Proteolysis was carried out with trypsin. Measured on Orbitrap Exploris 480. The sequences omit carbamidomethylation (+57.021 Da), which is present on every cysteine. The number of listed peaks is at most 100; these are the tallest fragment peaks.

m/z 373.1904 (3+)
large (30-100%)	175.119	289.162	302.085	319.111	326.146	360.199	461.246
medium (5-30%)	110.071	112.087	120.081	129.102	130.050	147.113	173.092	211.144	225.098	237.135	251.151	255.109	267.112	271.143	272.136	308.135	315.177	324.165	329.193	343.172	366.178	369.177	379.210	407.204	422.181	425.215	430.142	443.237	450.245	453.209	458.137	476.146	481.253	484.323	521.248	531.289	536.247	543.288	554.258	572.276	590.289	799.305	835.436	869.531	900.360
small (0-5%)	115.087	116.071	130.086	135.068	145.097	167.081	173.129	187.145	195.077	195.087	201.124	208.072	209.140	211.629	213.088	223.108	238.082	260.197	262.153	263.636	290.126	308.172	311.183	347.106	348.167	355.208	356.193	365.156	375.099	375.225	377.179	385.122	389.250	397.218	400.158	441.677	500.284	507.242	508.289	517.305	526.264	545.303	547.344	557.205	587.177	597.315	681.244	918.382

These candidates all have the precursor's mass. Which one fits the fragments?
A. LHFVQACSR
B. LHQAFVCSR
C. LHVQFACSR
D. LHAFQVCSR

LHQAFVCSR, listed as B. Matched b and y ion counts: 4 for A, 8 for B, 4 for C and 6 for D.

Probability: 99%
Peak assignments:
175.119: y_1
326.146: y_5-NH3++
422.181: y_3
110.071: imm(H)
120.081: imm(F)
450.245: b_4
521.248: y_4
379.210: b_3
112.087: imm(R-NH3)
251.151: b_2
597.315: b_5
262.153: y_2